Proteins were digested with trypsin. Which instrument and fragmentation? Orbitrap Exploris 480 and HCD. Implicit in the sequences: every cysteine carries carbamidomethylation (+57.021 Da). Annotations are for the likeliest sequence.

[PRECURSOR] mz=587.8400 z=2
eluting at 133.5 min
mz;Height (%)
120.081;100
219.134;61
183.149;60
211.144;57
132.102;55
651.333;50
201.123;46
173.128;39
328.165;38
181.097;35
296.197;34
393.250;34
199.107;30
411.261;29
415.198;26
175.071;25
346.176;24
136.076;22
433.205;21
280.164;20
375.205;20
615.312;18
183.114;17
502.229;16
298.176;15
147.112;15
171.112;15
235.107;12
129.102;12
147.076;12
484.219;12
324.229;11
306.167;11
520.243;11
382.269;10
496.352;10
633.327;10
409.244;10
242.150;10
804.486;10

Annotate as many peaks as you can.
120.081 F immonium, 132.102 y1, 147.076 internal SS-CO, 171.112 internal PT-CO, 173.128 a2, 175.071 internal SS, 181.097 internal PT-H2O, 183.114 b2-H2O, 183.149 internal LP-CO, 199.107 internal PT, 201.123 b2, 211.144 internal LP, 219.134 y2, 235.107 internal FS, 280.164 internal SLP-H2O, 296.197 b3-H2O, 298.176 internal SLP, 306.167 y3, 324.229 internal LPL, 328.165 internal PTF-H2O, 346.176 internal PTF, 393.250 b4-H2O, 409.244 internal PLPT, 411.261 b4, 433.205 internal PTFS, 520.243 internal PTFSS, 633.327 y6-H2O, 651.333 y6

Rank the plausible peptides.
ISLPLPTFSSL
Confidence: secure, 98%

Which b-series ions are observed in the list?
b2 and b4.

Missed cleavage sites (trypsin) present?
None were missed.